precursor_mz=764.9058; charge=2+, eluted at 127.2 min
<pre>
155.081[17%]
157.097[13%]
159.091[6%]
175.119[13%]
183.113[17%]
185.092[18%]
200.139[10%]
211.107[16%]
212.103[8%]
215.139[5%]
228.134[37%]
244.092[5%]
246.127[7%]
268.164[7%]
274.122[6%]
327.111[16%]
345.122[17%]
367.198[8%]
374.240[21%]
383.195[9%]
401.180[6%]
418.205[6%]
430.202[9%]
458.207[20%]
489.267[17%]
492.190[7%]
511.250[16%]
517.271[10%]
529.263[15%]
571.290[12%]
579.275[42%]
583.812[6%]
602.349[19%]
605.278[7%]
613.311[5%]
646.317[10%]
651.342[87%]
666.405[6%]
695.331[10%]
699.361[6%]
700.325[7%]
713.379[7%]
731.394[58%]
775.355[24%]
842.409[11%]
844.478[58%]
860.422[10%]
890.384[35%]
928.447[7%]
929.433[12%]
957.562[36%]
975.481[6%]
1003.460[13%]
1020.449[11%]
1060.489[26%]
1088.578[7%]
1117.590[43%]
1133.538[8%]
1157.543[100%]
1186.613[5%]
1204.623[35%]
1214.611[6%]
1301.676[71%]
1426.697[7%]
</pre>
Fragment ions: 157.10 is internal PS-CO | 185.09 is internal PS | 200.14 is a2 | 211.11 is b2-NH3 | 212.10 is internal NP | 228.13 is b2 | 246.13 is internal C(cam)L-CO | 274.12 is internal C(cam)L | 327.11 is internal PSC(cam)-H2O | 345.12 is internal PSC(cam) | 374.24 is y4 | 458.21 is internal PSC(cam)L | 489.27 is y5 | 571.29 is internal PSC(cam)LI | 602.35 is y6 | 651.34 is y12 2+ | 699.36 is y13-H2O 2+ | 713.38 is y7-H2O | 731.39 is y7 | 844.48 is y8 | 957.56 is y9 | 1117.59 is y10 | 1186.61 is y11-H2O | 1204.62 is y11 | 1301.68 is y12
Matches:
1. INPSC(cam)LIEIDGGIK (confidence 99%)
Elemental formula: C66H113N17O22S
Calculated mass: 1527.7967 Da
Intensity explained: 55%
Cleavages seen: 9 of 13
Protein match: Ribulose-phosphate 3-epimerase (rpe, O67098)
Residues: 165-178
Further peaks fit a co-eluting peptide: EGDKVPSFC(cam)LPGIDEEVNER/3 at m/z 764.03, with 175.12 is y1 | 418.21 is y3 | 517.27 is y4 | 529.26 is b5 | 646.32 is y5 | 775.36 is y6 | 890.38 is y7 | 1020.45 is b9 | 1060.49 is y9 | 1157.54 is y10

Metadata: Sample: Aquifex aeolicus. The sample: strain: VF5; material: cells; medium: SME mineral medium with thiosulfate under H2/CO2; time: late exponential phase; extract: total protein extract (5% SDS), S-Trap digestion. Peptides were generated by digestion with trypsin. The peptide ions were fragmented by HCD; the mass spectrometer was Q Exactive.